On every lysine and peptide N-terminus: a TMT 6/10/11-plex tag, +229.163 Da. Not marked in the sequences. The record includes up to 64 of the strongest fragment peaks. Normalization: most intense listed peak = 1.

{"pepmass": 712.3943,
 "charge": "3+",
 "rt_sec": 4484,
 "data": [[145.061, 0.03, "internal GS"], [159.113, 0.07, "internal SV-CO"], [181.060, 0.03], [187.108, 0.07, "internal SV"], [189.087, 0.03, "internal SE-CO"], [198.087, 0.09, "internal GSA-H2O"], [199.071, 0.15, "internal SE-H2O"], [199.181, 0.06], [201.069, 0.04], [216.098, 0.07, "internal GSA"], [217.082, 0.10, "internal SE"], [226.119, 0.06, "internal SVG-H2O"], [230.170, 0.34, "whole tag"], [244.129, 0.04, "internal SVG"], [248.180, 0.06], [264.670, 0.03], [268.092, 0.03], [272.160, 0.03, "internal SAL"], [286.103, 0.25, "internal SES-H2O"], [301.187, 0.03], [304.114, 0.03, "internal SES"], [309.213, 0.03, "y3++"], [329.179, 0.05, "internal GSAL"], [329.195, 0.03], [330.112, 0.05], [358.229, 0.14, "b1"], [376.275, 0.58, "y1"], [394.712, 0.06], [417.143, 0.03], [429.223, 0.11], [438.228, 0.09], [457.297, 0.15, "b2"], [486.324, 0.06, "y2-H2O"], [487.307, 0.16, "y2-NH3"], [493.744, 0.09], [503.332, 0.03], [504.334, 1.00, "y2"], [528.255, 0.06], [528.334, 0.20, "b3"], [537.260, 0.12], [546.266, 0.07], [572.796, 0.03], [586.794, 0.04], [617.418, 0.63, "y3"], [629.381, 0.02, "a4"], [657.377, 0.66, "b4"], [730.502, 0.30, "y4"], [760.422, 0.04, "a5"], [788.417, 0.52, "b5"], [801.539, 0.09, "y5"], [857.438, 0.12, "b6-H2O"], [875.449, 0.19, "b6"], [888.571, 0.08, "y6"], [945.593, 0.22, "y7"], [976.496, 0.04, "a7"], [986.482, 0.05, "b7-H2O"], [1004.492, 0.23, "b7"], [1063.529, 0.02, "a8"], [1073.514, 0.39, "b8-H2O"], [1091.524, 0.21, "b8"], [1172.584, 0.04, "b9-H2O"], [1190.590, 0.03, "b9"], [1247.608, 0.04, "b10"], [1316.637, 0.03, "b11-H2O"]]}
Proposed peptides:
1) QVAEMSESVGSALIQK 0.99
PTMs: only the fixed ones
Molecular formula: C86[13C]8H161N21[15N]2O30S
Theoretical neutral mass: 2134.1710 Da
Mass error: -4.6 ppm
Intensity explained: 88%
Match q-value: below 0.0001
Protein: Long-chain-fatty-acid--CoA ligase (ACSL1, A0A9L0S9A9)
Position in protein: 167-182
Observed mass: 2134.161 Da
Order not fixed by the main ion series: none

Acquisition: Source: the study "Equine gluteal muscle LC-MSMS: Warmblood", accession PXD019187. The biological material was derived from Equus caballus. Experimental condition: strain: Warmblood; material: gluteus medius muscle; mixed groups: myofibrillar myopathy and control horses in one TMT10 set; extract: RIPA buffer protein extract, tryptic peptides. The digesting enzyme was trypsin. Run on Q Exactive HF.